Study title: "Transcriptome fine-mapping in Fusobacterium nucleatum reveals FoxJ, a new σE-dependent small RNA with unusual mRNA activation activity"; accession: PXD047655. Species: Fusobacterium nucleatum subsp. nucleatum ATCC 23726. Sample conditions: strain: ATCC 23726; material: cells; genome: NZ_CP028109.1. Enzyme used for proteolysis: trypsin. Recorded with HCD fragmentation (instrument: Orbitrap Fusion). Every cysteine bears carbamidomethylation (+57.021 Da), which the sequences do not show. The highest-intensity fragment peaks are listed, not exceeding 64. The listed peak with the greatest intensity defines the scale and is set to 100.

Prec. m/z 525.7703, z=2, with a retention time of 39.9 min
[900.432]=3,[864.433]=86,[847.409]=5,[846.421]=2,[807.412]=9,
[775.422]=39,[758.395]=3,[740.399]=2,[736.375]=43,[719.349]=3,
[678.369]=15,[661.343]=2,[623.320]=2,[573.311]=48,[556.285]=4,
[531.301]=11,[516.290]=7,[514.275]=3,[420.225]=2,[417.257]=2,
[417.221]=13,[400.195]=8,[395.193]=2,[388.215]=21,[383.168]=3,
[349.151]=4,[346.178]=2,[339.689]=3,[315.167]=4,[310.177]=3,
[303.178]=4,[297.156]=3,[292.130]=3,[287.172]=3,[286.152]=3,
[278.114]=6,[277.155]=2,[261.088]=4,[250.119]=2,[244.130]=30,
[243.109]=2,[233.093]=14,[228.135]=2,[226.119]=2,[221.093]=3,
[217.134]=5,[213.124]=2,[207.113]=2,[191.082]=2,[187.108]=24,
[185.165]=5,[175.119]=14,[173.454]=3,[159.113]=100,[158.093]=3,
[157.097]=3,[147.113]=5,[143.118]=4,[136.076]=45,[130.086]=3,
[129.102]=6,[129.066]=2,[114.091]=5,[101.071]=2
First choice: SVGAYGVNGAR (99%)
Elemental formula: C44H71N15O15 | Calculated monoisotopic mass: 1049.5254 Da | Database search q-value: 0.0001 | Protein: Autotransporter beta-domain protein (HMPREF0397_1159, D5RD74) | Species: Fusobacterium nucleatum | Observed mass: 1049.526 Da
Peak labels: int(GA-CO) 101.071, int(GA) 129.066, int(VG-CO) 129.102, imm(Y) 136.076, int(VG) 157.097, y1-NH3 158.093, a2 159.113, y1 175.119, b2 187.108, int(YG) 221.093, b3-H2O 226.119, int(VGA) 228.135, int(NGA) 243.109, b3 244.130, y3-NH3 286.152, a4 287.172, int(GAY) 292.130, b4-H2O 297.156, y3 303.178, b4 315.167, int(GAYG) 349.151, y4-NH3 400.195, y4 417.221, y5 516.290, y6-NH3 556.285, y6 573.311, y7-NH3 719.349, y7 736.375, y8 807.412, y9-NH3 847.409, y9 864.433